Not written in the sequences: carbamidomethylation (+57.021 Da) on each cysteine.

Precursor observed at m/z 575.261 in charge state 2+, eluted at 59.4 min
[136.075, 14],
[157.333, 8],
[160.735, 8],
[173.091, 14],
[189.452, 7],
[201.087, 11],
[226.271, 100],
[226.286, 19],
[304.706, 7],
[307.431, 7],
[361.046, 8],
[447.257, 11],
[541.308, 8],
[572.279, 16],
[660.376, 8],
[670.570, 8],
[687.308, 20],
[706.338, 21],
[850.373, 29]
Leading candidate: EAVYDAYYR - 90%
Mods: none | Bonds covered: 4 of 8 | From protein: Band 7 domain-containing protein (CHLRE_16g690879v5, A0A2K3CW89) | Protein positions: 81-89 | Measured neutral mass: 1148.507 Da | Residues the ladder does not order: E1-A2, A6-R9
Assignments: y4 at 572.279, y5 at 687.308, y6 at 850.373, b2 at 201.087, a2 at 173.091, immonium Y at 136.075

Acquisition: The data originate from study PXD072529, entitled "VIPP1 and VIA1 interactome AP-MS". Organisms in this study: Synechocystis sp. PCC 6803 and Chlamydomonas reinhardtii. Sample conditions: extract: co-immunoprecipitation eluate, in-gel trypsin digest. Proteolytic enzyme: trypsin. Fragmentation: HCD.